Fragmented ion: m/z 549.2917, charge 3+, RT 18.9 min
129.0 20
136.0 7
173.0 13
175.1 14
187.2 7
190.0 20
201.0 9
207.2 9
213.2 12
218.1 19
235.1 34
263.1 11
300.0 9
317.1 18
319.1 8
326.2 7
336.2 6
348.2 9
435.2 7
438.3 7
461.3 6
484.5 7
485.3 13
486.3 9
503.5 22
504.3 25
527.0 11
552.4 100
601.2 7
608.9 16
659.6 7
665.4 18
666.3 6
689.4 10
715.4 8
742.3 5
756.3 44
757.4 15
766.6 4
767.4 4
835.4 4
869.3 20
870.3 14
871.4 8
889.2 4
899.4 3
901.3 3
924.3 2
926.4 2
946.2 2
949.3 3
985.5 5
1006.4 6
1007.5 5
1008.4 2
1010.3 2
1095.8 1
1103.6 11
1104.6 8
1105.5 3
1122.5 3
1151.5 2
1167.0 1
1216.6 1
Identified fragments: y1 = 175.1, y8 = 756.3, y9 = 869.3, y9^2 = 435.2, y10 = 1006.4, y10^2 = 504.3, y10^3 = 336.2, y11 = 1103.6, y11^2 = 552.4, y12 = 1216.6, y12^2 = 608.9, y13^2 = 665.4, y15^2 = 766.6, b2 = 218.1, b3 = 317.1, b2-NH3 = 201.0, b3-NH3 = 300.0, a2 = 190.0, y8 isotope = 757.4, y9 isotope = 870.3, y10 isotope = 1007.5, y11 isotope = 1104.6
What it could be:
- NCVILPHIGSATHGAR (0.99)
Error: +0.9 ppm; Intensity explained: 55%; Cleavages seen: 9 of 15; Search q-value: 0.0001; Precursor neutral mass: 1644.853 Da; Residues whose order the peaks leave open: G9-A15

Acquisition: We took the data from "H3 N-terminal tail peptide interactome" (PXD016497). The biological source of the sample is Xenopus laevis. The sample: material: egg extract; extract: biotinylated H3.3 N-terminal tail peptide pull-down, streptavidin beads. Digestion protease: trypsin. Run on Orbitrap Fusion, fragmented with HCD. Fragment m/z values are accurate only to about 0.5.